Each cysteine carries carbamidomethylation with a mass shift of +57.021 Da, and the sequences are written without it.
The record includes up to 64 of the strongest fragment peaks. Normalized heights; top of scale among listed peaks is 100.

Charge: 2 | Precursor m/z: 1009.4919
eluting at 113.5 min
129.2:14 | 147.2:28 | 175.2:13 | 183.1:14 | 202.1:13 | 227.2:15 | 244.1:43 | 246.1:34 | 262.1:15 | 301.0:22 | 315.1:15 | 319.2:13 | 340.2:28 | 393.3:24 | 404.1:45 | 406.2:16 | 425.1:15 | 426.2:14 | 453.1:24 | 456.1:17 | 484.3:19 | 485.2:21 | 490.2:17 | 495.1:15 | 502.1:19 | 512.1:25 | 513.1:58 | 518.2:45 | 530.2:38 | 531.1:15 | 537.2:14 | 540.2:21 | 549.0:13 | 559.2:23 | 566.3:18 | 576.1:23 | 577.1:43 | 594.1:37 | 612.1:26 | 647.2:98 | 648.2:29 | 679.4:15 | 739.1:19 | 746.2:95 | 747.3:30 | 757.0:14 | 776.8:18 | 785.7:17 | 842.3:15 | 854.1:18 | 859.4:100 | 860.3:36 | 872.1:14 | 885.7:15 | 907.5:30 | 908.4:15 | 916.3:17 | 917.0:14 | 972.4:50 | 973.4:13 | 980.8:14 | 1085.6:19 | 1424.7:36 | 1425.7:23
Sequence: GM(+15.99)GMNSPELLLLVENCPK
Match confidence: moderate
Competing matches: GMGM(+15.99)NSPELLLLVENCPK (very weak)
Protein's organism: Mus musculus
Precursor neutral mass: 2016.969 Da
Marked peaks (top candidate): 859.4 y7; 647.2 y5; 746.2 y6; 972.4 y8; 518.2 y4; 404.1 y3; 577.1 b6-NH3; 244.1 y2; 594.1 b6; 860.3 y7 isotope; 1424.7 y12; 747.3 y6 isotope; 907.5 y16++; 648.2 y5 isotope; 576.1 b6-H2O; 1425.7 y12 isotope; 1085.6 y9; 490.2 b5-NH3; 916.3 b9-NH3; 227.2 y2-NH3; 842.3 y7-NH3; 262.1 b3; 973.4 y8 isotope

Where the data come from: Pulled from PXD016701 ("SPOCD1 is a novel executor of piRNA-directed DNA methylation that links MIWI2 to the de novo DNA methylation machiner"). The sample was prepared from Mus musculus. Conditions of this sample: material: foetal testis; time: embryonic day 16.5; genotype: Spocd1 HA-tagged (Spocd1HA/+); treatment: benzonase; extract: anti-HA immunoprecipitation. The digesting enzyme was trypsin. Acquisition details: instrument Orbitrap Fusion Lumos, fragmentation HCD. Expect fragment mass errors of up to 0.5 m/z.